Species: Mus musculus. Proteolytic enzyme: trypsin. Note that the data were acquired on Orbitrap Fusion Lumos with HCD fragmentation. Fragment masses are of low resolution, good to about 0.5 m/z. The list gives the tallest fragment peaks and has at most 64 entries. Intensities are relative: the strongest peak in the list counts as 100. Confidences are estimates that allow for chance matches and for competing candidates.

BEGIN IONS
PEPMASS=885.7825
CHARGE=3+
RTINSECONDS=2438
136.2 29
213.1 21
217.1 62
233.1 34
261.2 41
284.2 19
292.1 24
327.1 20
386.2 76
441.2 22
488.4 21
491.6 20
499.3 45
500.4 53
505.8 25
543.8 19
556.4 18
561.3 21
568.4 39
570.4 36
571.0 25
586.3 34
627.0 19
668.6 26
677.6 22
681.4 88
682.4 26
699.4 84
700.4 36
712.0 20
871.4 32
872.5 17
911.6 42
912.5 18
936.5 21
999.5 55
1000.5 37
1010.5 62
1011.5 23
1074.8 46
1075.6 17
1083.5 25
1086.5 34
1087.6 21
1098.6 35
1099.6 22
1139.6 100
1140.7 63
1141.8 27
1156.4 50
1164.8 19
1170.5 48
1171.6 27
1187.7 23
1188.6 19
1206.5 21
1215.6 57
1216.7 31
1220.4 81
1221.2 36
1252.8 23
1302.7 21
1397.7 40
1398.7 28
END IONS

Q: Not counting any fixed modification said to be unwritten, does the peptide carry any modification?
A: Negative.

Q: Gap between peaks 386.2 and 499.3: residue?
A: Spacing 113.1 -> leucine or isoleucine (L/I), residue mass 113.1.

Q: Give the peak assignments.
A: 217.1 -> y2 | 1215.6 -> y11 | 1302.7 -> y12 | 386.2 -> b3 | 499.3 -> b4 | 586.3 -> b5 | 699.4 -> b6 | 911.6 -> b8 | 1010.5 -> b9 | 505.8 -> b9++ | 1139.6 -> b10 | 570.4 -> b10++ | 1252.8 -> b11 | 627.0 -> b11++ | 677.6 -> b12++ | 1074.8 -> b20++ | 1156.4 -> b21++ | 1220.4 -> b22++ | 327.1 -> y3-H2O | 681.4 -> b6-H2O | 668.6 -> b12-H2O++ | 712.0 -> b13-H2O++ | 136.2 -> imm. Y | 682.4 -> b6-H2O iso1 | 700.4 -> b6 iso1 | 912.5 -> b8 iso1 | 1011.5 -> b9 iso1 | 1140.7 -> b10 iso1 | 1216.7 -> y11 iso1

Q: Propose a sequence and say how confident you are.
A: TFHLSLPDVELTSPVSSHAEYQVV
Probability: 99%

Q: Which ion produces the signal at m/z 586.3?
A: At m/z 586.3 the ion is b5, which denotes the first 5 residues (TFHLS), charge 1+.

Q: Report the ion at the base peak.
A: Ion: b10. m/z: 1139.6. Corresponds to the first 10 residues (TFHLSLPDVE), charge 1+.

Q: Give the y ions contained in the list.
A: y2, y11 and y12.